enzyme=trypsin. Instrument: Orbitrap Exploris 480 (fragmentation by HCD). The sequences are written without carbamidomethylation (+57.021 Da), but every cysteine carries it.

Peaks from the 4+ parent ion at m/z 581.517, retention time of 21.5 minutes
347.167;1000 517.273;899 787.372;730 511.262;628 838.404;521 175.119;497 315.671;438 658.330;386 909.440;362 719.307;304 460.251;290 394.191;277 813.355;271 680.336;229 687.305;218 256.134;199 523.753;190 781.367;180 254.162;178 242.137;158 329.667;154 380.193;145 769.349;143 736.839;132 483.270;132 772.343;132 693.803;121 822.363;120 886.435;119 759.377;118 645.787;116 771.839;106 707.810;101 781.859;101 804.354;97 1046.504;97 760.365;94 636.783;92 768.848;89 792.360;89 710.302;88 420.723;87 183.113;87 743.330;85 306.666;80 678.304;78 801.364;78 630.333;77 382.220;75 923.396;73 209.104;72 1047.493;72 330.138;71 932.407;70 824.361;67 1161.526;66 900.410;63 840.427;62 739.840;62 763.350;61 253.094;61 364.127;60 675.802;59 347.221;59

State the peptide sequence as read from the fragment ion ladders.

Taking the precursor at m/z 581.517 with its charge of 4+, we get a neutral mass of 2322.039 Da.

y series, reading in from the C-terminus, initial value water plus a proton (19.018):
y1 175.119: +156.101 = R
y3 347.167: +172.048 = possibly D + G (order not shown)
y4 460.251: +113.084 = L/I
y5 517.273: +57.022 = G
y6 680.336: +163.063 = Y
y8 838.404: +158.068 = possibly A + S, or G + T (order not shown)
y9 909.440: +71.036 = A
y10 1046.504: +137.064 = H
y11 1161.526: +115.022 = D
The whole peptide (MH+) lies 1161.52 above the last y ion, matching an unresolved gap

b ladder, starting at 1.007 for a proton, read from the N-terminus:
b2 254.162: +253.155 = possibly P + R (order not shown)
b3 382.220: +128.058 = Q
b4 511.262: +129.042 = E
b5 658.330: +147.068 = F
b6 787.372: +129.042 = E
b7 886.435: +99.063 = V

Across the two ladders, b 886.435 to the complement of y 1161.526: 276.09 = possibly E + F, or E + M(+15.99) (order not shown)

From these steps alone: [253.155 Da]QEFEV[276.09 Da]DHA[158.068 Da]YGL[172.048 Da]R. Leu and Ile weigh the same, so both are written L.

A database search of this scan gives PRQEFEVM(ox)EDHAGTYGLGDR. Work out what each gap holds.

253.155: PR, 253.154 by calculation
276.09: M(ox)E, 276.078 by calculation
158.068: GT, 158.069 by calculation
172.048: GD, 172.048 by calculation
Calculated mass 2322.034 Da; observed 2322.039 Da.

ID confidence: confident
Assigned peaks: y1 at 175.119 | internal HA at 209.104 | internal DH at 253.094 | b2 at 254.162 | b4^2+ at 256.134 | b5^2+ at 329.667 | y3-NH3 at 330.138 | y3 at 347.167 | b3 at 382.220 | b6^2+ at 394.191 | y4 at 460.251 | a4 at 483.270 | b4 at 511.262 | y5 at 517.273 | y10^2+ at 523.753 | a5 at 630.333 | y12-H2O^2+ at 636.783 | y12^2+ at 645.787 | b5 at 658.330 | y6 at 680.336 | y13-CH4SO^2+ at 687.305 | b11^2+ at 707.810 | y13-H2O^2+ at 710.302 | y13^2+ at 719.307 | y14-CH4SO^2+ at 736.839 | b12^2+ at 743.330 | a6 at 759.377 | y14^2+ at 768.848 | y14^2+ isotope at 769.349 | b13^2+ at 771.839 | b13^2+ isotope at 772.343 | b6 at 787.372 | b14-H2O^2+ at 813.355 | b14^2+ at 822.363 | y15-H2O^2+ at 824.361 | y8 at 838.404 | b7 at 886.435 | y9 at 909.440 | b16-H2O^2+ at 923.396 | b16^2+ at 932.407 | y10 at 1046.504 | y11 at 1161.526